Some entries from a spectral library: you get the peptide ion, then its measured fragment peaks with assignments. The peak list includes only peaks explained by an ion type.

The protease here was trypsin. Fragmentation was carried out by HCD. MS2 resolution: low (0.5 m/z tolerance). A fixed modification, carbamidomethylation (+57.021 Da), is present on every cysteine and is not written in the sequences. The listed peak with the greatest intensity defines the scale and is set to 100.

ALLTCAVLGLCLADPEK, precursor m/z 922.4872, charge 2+
157.10: 21 a2
185.06: 31 b2
258.05: 23 y2-H2O
298.12: 20 b3
373.12: 100 y3
374.26: 24 y3+i
381.24: 19 b4-H2O
488.19: 21 y4
559.14: 18 y5 or b5
630.42: 26 b6
832.33: 25 y7
945.35: 18 y8
1002.42: 51 y9
1115.59: 40 y10
1116.54: 34 y10+i
1214.52: 26 y11
1285.57: 33 y12
Probability correct: 99%